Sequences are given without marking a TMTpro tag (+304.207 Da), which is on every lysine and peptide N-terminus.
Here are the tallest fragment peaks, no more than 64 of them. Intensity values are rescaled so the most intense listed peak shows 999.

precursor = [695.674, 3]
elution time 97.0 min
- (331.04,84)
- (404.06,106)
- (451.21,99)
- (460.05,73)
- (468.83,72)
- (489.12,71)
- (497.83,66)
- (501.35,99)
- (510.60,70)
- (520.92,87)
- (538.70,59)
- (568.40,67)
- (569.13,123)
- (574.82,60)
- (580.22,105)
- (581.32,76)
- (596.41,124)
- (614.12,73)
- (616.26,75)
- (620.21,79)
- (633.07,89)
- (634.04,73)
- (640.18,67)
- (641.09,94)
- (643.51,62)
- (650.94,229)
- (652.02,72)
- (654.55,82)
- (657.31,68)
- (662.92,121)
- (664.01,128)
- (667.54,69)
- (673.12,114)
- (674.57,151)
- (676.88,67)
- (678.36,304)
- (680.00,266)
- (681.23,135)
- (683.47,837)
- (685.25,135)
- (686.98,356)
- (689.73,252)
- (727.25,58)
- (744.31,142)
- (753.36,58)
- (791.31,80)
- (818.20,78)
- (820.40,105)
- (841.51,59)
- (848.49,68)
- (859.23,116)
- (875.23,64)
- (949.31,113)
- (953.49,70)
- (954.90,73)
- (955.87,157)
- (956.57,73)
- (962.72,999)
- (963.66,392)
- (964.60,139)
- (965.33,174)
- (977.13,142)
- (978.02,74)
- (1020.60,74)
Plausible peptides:
* TLTAEEAEEEW(diox)ERR	0.85
PTMs: dioxidation on W11 | Calculated mass: 2083.9983 Da | Cleavages seen: 7 of 13 | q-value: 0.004 | From protein: General transcription factor IIF subunit 1 (Gtf2f1, Q3THK3) | Location: 154-167 | Taxon: Mus musculus | Observed mass: 2084.000 Da | Stretches of unproven order: T1-T3, A4-E5, W11-E12
Annotation: {"y(4)": 678.36, "precursor-18^3": 689.73, "b(13)^2": 955.87, "y(8)^2": 569.13, "b(6)": 949.31, "b(5)": 820.40, "b(2)-18": 501.35, "y(9)^2": 633.07, "y(2)": 331.04, "b(3)": 620.21, "b(7)": 1020.60}

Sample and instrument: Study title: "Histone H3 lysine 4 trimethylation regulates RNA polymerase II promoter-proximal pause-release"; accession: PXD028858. The sample was sourced from Mus musculus. The protease here was trypsin. These are CID spectra acquired on Orbitrap Fusion Lumos. Fragment m/z values are accurate only to about 0.5.